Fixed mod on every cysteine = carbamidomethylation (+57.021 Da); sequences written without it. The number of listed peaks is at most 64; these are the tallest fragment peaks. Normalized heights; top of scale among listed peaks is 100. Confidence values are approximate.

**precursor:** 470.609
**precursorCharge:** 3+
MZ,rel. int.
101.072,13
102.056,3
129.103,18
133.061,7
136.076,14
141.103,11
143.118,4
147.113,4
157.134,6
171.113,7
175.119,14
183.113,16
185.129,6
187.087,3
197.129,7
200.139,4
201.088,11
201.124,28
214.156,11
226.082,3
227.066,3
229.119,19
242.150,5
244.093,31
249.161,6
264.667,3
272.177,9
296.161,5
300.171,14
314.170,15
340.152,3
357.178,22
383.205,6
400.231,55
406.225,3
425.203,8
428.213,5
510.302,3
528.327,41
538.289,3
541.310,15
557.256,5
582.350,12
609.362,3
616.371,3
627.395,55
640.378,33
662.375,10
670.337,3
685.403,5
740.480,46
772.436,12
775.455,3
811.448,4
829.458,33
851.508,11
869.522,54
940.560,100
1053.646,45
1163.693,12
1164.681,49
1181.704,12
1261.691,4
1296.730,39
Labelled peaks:
101.072: Q immonium
102.056: E immonium
157.134: int. LA-CO
175.119: y1
185.129: int. LA
201.088: int. AE
201.124: a2
214.156: int. QL-CO
229.119: b2
242.150: int. QL
244.093: int. DQ
264.667: y4++
296.161: int. LAE-H2O
314.170: int. LAE
340.152: b3-NH3
357.178: b3
383.205: y3-NH3
400.231: y3
428.213: int. DQLA
528.327: y4
582.350: y10-H2O++
627.395: y5
670.337: b6
740.480: y6
851.508: y7-H2O
869.522: y7
940.560: y8
1053.646: y9
1163.693: y10-H2O
1164.681: y10-NH3
1181.704: y10
1296.730: y11
Potential peptides:
1. LDQLAEIVKPQR | 0.99
Elemental formula: C62H108N18O19 | Theoretical neutral mass: 1408.8038 Da | Explained intensity: 73% | Backbone bonds with an ion: 10 of 11 | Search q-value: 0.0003 | From protein: Ribosome-binding ATPase YchF (ychF, A0A0P8L6A6) | Taxon: Enterobacter cloacae

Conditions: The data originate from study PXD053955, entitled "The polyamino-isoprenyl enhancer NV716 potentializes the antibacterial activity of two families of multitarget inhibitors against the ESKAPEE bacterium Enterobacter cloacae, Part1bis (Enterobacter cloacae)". Sample organism: Enterobacter cloacae. Conditions of this sample: strain: ATCC 23355; material: cell lysate; extract: streptavidin enrichment of click-labelled proteins. Protease used: trypsin. Spectra from Q Exactive Plus. Fragments with a clear isotope pattern were recalculated as singly charged ions.